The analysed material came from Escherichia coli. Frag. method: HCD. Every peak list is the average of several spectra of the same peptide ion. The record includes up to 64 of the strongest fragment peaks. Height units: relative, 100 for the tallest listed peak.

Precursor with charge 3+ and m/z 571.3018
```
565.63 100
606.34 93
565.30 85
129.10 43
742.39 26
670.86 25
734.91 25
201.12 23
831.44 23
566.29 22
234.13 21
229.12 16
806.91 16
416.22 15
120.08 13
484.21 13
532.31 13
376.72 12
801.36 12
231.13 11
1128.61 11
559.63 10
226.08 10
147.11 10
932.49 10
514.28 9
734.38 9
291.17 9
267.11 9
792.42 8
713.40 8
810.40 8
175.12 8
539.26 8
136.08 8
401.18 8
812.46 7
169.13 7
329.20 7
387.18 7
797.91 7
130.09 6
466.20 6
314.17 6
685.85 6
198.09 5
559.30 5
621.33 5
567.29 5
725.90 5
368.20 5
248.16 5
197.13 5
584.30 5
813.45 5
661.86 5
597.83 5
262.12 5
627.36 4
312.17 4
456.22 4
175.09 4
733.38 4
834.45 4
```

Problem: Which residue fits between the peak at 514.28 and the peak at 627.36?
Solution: The residue mass of leucine or isoleucine (L/I) is 113.08, which matches the gap of 113.08.

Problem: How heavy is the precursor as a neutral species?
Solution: 1710.884 Da, found by subtracting 1.00728 from the m/z and multiplying the difference by 3.

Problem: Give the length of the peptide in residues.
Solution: 15 residues long.

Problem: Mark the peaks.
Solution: 175.12 y1 +R | 329.20 y3 +PG | 514.28 y5 +NA | 627.36 y6 +L | 606.34 y11 2+ | 670.86 y12 2+ +E | 734.91 y13 2+ +K | 792.42 y14 2+ +D | 312.17 y3-NH3 | 597.83 y11-NH3 2+ | 661.86 y12-H2O 2+ | 226.08 b2-H2O | 484.21 b4-NH3 | 565.30 parent-H2O 3+ | 565.63 parent-NH3 3+ | 201.12 internal VT

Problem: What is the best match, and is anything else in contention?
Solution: QDKEPMRVTLNAPGR
Posterior probability: 99%

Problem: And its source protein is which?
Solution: UDP-N-acetylmuramate--L-alanine ligase (murC, P17952), residues 277 to 291.

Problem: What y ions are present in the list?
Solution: y1, y3, y5, y6, y11, y12, y13 and y14.

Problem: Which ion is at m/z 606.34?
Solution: The signal at m/z 606.34 is annotated y11 2+: the last 11 residues (PMRVTLNAPGR), charge 2+.